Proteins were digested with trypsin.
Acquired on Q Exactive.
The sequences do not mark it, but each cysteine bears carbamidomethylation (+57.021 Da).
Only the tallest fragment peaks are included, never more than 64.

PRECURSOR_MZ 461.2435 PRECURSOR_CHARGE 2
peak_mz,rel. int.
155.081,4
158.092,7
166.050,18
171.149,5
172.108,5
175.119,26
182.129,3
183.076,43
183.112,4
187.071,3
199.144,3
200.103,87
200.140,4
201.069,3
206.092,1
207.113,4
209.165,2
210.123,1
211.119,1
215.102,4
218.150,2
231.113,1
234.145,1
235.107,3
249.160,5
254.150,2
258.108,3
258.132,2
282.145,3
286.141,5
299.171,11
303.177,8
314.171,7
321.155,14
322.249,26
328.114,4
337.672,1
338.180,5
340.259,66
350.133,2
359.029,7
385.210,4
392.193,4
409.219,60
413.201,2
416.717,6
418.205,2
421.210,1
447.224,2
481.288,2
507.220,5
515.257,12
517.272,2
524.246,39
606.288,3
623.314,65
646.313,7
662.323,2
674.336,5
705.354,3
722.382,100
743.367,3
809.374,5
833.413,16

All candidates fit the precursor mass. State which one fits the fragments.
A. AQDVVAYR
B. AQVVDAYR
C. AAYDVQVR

B. Matched ions (b and y): 5 for A, 8 for B and 1 for C.

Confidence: near certain, 99%
Marked peaks: 722.382 [y6], 200.103 [b2], 623.314 [y5], 409.219 [y3], 183.076 [b2-NH3], 524.246 [y4], 175.119 [y1], 833.413 [y7-NH3], 321.155 [y2-NH3], 299.171 [b3], 158.092 [y1-NH3], 314.171 [internal VVD], 416.717 [y7-H2O 2+], 507.220 [y4-NH3], 286.141 [internal VDA], 172.108 [a2], 338.180 [y2], 171.149 [internal VV-CO], 392.193 [y3-NH3], 215.102 [internal VD], 385.210 [internal VVDA], 207.113 [internal AY-CO], 705.354 [y6-NH3], 235.107 [internal AY], 199.144 [internal VV], 282.145 [b3-NH3], 187.071 [internal DA], 606.288 [y5-NH3], 350.133 [internal DAY]
Further peaks fit a co-eluting peptide: AGEFPDGAR [z=2] - 258.108 [b3], 303.177 [y3], 418.205 [y4], 515.257 [y5], 662.323 [y6]